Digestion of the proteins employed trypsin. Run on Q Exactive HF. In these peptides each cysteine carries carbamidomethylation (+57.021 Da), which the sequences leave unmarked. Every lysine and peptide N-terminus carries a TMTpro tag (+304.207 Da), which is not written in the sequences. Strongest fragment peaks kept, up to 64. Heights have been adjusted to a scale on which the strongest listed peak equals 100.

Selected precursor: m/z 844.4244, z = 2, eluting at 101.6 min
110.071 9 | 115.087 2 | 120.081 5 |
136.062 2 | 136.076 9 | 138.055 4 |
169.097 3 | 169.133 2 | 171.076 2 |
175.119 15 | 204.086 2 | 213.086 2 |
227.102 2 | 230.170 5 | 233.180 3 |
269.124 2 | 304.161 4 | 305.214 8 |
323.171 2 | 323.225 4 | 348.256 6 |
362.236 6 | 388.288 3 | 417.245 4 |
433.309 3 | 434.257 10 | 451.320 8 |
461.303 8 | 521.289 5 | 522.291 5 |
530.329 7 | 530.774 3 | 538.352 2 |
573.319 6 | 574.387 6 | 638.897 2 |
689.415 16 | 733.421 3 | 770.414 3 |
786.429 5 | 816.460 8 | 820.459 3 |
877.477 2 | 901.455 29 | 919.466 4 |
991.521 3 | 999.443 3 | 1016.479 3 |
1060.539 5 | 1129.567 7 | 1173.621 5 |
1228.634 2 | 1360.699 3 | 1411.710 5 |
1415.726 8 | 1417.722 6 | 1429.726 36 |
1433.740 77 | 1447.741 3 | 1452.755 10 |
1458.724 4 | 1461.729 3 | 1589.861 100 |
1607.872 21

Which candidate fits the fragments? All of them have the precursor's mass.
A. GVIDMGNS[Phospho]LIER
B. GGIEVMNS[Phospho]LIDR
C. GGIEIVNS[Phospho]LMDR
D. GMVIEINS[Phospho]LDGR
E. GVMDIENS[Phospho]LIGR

The answer is A, GVIDMGNS[Phospho]LIER. For the b and y ions, the match counts are 11 for A, 2 for B, 2 for C, 2 for D and 4 for E.

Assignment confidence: firm
Fragment assignments:
175.12  y1
304.16  y2
305.21  tag ion
362.24  b1
417.25  y3
433.31  a2
461.30  b2
530.33  y4
574.39  b3
689.42  b4
770.41  y7-H3PO4
820.46  b5
877.48  b6
901.46  y8-H3PO4
991.52  b7
1016.48  y9-H3PO4
1060.54  b8-H3PO4
1129.57  y10-H3PO4
1173.62  b9-H3PO4
1228.63  y11-H3PO4